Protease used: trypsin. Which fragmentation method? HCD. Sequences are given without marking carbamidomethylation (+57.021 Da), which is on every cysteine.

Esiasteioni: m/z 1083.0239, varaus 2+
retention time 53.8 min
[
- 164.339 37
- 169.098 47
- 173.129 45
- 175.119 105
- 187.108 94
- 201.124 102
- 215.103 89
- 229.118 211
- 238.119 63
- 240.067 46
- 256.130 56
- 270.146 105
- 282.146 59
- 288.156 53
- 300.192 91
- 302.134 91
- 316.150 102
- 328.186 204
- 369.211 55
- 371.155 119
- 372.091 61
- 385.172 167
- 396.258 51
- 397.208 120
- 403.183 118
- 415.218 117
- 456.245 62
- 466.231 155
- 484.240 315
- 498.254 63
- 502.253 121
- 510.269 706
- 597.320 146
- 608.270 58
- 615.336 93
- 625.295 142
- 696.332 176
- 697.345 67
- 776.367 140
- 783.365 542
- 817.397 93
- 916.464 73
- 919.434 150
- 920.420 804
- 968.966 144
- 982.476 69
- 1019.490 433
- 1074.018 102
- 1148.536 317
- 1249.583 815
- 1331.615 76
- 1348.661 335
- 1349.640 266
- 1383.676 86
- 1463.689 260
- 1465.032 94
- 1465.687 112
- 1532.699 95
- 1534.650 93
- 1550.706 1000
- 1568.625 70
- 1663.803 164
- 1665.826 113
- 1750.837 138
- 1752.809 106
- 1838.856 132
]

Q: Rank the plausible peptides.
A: LDVSSISDVTEVHSADSFTR
Posterior probability: 0.99

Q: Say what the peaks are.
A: 1550.706 = y14, 1249.583 = y11, 920.420 = y8, 510.269 = y4, 783.365 = y7, 1019.490 = y9, 1348.661 = y12, 1148.536 = y10, 484.240 = b5-H2O, 1463.689 = y13, 229.118 = b2, 328.186 = b3, 696.332 = y6, 1663.803 = y15, 919.434 = y17(2+), 597.320 = b6-H2O, 968.966 = y18(2+), 625.295 = y5, 1750.837 = y16, 502.253 = b5, 397.208 = b4-H2O, 403.183 = internal-SISD, 415.218 = b4, 270.146 = internal-SSI-H2O, 175.119 = y1, 1074.018 = prec-H2O(2+), 316.150 = internal-ISD, 201.124 = a2, 1532.699 = y14-H2O, 187.108 = internal-VS, 615.336 = b6, 817.397 = b8, 302.134 = internal-DVS, 300.192 = a3, 215.103 = internal-DV, 1331.615 = y12-NH3, 916.464 = b9, 608.270 = y5-NH3, 288.156 = internal-SSI, 169.098 = internal-VS-H2O

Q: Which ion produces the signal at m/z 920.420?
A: The signal at m/z 920.420 is annotated y8: the last 8 residues (HSADSFTR), charge 1+.